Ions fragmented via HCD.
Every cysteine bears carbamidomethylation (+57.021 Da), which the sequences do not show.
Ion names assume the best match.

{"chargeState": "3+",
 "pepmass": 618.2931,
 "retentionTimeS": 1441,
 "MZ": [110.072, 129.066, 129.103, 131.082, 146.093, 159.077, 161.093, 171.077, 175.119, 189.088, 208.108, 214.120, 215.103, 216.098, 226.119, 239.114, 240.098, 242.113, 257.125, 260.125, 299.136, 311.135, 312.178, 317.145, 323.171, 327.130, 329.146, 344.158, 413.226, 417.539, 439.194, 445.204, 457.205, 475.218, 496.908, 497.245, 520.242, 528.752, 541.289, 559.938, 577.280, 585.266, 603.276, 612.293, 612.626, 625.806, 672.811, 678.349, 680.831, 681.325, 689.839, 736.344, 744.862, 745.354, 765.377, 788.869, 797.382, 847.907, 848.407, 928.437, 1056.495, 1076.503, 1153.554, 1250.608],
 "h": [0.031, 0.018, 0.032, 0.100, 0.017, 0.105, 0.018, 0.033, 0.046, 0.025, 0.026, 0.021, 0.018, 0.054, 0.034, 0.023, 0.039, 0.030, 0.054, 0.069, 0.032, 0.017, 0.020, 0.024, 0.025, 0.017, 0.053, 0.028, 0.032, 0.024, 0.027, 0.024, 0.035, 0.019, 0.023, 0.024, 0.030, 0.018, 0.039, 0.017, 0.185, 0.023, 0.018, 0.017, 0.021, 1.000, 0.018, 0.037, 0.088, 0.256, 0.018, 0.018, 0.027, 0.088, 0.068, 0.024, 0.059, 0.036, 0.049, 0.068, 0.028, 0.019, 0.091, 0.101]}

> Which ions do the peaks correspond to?
m/z 175.119: y1 +R
m/z 312.178: y2 +H
m/z 413.226: y3 +T
m/z 541.289: y4 +Q
m/z 678.349: y5 +H
m/z 765.377: y6 +S
m/z 928.437: y7 +Y
m/z 1056.495: y8 +Q
m/z 528.752: y8(2+)
m/z 1153.554: y9 +P
m/z 577.280: y9(2+)
m/z 1250.608: y10 +P
m/z 625.806: y10(2+)
m/z 689.839: y11(2+) +Q
m/z 847.907: y14(2+) +TSQ
m/z 159.077: b2 +SA
m/z 260.125: b3 +T
m/z 475.218: b5 +SQ
m/z 603.276: b6 +Q
m/z 797.382: b8 +PP
m/z 520.242: y8-NH3(2+)
m/z 680.831: y11-H2O(2+)
m/z 681.325: y11-NH3(2+)
m/z 744.862: y12-H2O(2+)
m/z 745.354: y12-NH3(2+)
m/z 788.869: y13-NH3(2+)
m/z 242.113: b3-H2O
m/z 329.146: b4-H2O
m/z 457.205: b5-H2O
m/z 585.266: b6-H2O
m/z 131.082: a2
m/z 612.293: precursor-H2O(3+)
m/z 612.626: precursor-NH3(3+)
m/z 161.093: internal-TS-CO
m/z 171.077: internal-TS-H2O
m/z 189.088: internal-TS
m/z 216.098: internal-SQ
m/z 226.119: internal-QP
m/z 239.114: internal-TH
m/z 257.125: internal-QQ
m/z 299.136: internal-TSQ-H2O
m/z 317.145: internal-TSQ
m/z 323.171: internal-QPP
m/z 344.158: internal-SQQ
m/z 445.204: internal-TSQQ
m/z 110.072: immonium H
m/z 848.407: y14(2+) M+1

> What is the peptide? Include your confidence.
SATSQQPPQYSHQTHR (0.99)

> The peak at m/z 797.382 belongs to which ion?
m/z 797.382 is due to b8, that is, the first 8 residues (SATSQQPP), charge 1+.

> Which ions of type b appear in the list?
b2, b3, b5, b6 and b8.

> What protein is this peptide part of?
Cyclin-dependent kinase 8 (CDK8, P49336), residues 448 to 463.